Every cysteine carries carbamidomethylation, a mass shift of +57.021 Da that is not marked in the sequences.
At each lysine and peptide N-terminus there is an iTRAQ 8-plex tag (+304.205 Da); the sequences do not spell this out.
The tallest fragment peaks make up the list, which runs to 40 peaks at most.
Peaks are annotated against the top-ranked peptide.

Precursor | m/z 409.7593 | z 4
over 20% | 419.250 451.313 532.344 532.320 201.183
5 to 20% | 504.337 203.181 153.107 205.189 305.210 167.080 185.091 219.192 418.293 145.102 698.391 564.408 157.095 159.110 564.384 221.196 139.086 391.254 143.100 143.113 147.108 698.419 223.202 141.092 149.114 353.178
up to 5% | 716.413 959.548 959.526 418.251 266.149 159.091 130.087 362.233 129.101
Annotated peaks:
| m/z | ion |
|---|---|
| 451.31 | y1 |
| 564.41 | y2 |
| 419.25 | b1 |
| 532.34 | b2 |
| 716.41 | b4 |
| 959.55 | b7 |
| 698.42 | b4-H2O |
| 391.25 | a1 |
| 504.34 | a2 |
| 157.10 | PS-CO internal |
| 167.08 | PS-H2O internal |
| 185.09 | PS internal |
| 305.21 | intact tag |
Top hit: NLPSVSGLLK (0.99)
Mods: only the fixed ones | Chemical formula: C60[13C]14H130N18[15N]2O20 | Calculated monoisotopic mass: 1635.0181 Da | Precursor error: -6.1 ppm | Explained intensity: 56% | Cleavages seen: 6 of 9 | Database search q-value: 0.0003 | Protein match: Amine oxidase (MAOA, A0ABI7VU70) | Protein positions: 1145-1154 | Species: Felis catus | Measured neutral mass: 1635.008 Da

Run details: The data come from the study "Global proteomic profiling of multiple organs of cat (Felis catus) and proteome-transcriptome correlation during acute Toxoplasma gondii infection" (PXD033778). The sample analysed here came from Felis catus. Recorded for this sample: time: 7 days post-infection. Protease: trypsin. The instrument in this experiment was TripleTOF 5600.